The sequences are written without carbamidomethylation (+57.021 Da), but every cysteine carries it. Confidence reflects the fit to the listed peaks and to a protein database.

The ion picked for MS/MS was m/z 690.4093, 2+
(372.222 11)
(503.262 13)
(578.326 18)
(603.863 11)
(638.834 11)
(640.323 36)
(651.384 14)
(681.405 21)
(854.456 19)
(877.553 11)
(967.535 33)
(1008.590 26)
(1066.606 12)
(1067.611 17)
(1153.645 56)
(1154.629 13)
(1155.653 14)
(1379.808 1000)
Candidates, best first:
1. LLSVLK[hydroxyisobutyryl]HMPQK (strong, 90%)
Modified residues: hydroxyisobutyrylation on K6
Theoretical neutral mass: 1378.8006 Da
Error: +2.5 ppm
Bond coverage: 7 of 10
Measured neutral mass: 1378.804 Da
Order taken from the database: P9-K11
Peak labels:
(372.222 11) = y3
(503.262 13) = y4
(578.326 18) = unassigned
(603.863 11) = unassigned
(638.834 11) = unassigned
(640.323 36) = y5
(651.384 14) = unassigned
(681.405 21) = precursor-18^2+
(854.456 19) = y6
(877.553 11) = b7
(967.535 33) = y7
(1008.590 26) = b8
(1066.606 12) = y8
(1067.611 17) = unassigned
(1153.645 56) = y9
(1154.629 13) = unassigned
(1155.653 14) = unassigned
(1379.808 1000) = precursor

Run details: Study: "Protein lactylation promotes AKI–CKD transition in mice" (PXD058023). Organism of origin: Mus musculus. Experimental condition: material: kidney. Enzymatic digestion was performed using trypsin. Acquired on timsTOF Pro. Fragments with a clear isotope pattern were recalculated as singly charged ions.